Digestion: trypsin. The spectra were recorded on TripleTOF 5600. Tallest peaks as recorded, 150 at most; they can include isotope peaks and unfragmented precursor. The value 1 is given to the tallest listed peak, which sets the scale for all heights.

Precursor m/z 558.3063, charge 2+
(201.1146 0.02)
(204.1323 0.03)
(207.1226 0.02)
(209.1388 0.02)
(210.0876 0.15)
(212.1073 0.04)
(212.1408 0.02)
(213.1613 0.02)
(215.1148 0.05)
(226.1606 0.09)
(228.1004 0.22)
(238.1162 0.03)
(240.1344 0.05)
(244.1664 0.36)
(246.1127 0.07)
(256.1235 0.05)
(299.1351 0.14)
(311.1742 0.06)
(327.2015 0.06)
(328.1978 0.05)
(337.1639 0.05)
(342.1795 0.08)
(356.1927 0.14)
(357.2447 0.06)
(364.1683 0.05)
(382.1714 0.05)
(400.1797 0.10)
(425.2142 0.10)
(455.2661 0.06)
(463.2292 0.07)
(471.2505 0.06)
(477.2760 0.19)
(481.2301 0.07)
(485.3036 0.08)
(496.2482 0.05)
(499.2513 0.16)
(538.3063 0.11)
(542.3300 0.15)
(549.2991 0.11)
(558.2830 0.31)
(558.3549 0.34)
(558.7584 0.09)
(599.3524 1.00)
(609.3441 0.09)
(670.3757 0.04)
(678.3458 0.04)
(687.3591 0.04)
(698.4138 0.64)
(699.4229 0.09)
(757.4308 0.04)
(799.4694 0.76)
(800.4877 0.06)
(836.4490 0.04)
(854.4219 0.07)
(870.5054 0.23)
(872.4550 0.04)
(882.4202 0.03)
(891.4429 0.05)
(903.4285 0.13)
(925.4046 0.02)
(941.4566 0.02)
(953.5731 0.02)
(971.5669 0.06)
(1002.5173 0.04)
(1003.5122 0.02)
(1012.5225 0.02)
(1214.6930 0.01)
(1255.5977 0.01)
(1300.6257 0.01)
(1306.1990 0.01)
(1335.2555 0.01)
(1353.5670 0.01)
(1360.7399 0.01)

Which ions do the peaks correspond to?
244.1664 [y2]; 357.2447 [y3]; 485.3036 [y5]; 542.3300 [y6]; 599.3524 [y7]; 698.4138 [y8]; 799.4694 [y9]; 870.5054 [y10]; 971.5669 [y11]; 246.1127 [b3]; 872.4550 [b11]; 477.2760 [y11-H2O++]; 228.1004 [b3-H2O]; 299.1351 [b4-H2O]; 400.1797 [b5-H2O]; 499.2513 [b6-H2O]; 854.4219 [b11-H2O]; 549.2991 [prec-H2O++]; 699.4229 [y8 M+1]

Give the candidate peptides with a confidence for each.
GSTATVGGGALPK (0.99)

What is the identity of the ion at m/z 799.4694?
m/z 799.4694 = y9; the last 9 residues (TVGGGALPK), charge 1+.

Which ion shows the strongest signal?
The identity of the m/z 599.3524 peak is y7: the last 7 residues (GGGALPK), charge 1+.